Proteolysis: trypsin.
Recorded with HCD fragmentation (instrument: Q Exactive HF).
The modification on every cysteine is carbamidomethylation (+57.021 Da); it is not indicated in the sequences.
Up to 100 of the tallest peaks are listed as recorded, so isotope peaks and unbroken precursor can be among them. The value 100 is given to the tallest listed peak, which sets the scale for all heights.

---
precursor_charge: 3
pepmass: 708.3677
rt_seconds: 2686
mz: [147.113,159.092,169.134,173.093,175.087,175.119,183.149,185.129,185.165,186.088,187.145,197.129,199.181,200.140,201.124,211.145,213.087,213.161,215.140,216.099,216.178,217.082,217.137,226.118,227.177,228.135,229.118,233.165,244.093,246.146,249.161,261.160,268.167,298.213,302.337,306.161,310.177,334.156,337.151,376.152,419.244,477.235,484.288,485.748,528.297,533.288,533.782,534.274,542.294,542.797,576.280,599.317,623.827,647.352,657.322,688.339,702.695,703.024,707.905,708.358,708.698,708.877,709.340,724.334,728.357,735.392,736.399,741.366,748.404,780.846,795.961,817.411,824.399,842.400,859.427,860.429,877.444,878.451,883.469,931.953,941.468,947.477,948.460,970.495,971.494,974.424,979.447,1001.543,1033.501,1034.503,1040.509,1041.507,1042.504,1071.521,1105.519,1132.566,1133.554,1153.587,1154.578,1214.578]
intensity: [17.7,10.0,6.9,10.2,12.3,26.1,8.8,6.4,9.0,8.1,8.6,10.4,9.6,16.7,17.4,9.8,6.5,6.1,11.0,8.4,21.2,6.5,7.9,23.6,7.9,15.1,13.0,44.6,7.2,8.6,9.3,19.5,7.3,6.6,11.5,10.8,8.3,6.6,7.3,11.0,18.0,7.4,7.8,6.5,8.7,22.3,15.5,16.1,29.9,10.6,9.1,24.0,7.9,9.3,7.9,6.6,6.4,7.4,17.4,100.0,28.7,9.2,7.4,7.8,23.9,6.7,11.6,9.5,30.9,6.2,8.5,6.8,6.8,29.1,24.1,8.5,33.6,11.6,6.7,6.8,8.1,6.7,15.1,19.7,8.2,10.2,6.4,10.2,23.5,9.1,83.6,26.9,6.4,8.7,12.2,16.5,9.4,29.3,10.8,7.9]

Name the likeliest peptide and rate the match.
* LRDVDENKLYETIDMLR (prob. 99%)

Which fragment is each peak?
y1 = 175.119 | y3 = 419.244 | y4 = 534.274 | y5 = 647.352 | y6 = 748.404 | y7 = 877.444 | y8 = 1040.509 | y9 = 1153.587 | b4 = 484.288 | b5 = 599.317 | b6 = 728.357 | b7 = 842.400 | b8 = 970.495 | b8^2+ = 485.748 | b9^2+ = 542.294 | b10^2+ = 623.827 | b11^2+ = 688.339 | y7-18 = 859.427 | b7-18 = 824.399 | b8-17^2+ = 477.235 | b9-18^2+ = 533.288 | b9-17^2+ = 533.782 | precursor-17^3+ = 702.695 | b9^2+ 13C = 542.797 | precursor-17^3+ 13C = 703.024 | y7-18 13C = 860.429 | y7 13C = 878.451 | b8 13C = 971.494 | y8 13C = 1041.507 | y8 13C2 = 1042.504

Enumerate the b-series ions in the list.
b4, b5, b6, b7, b8, b9, b10 and b11.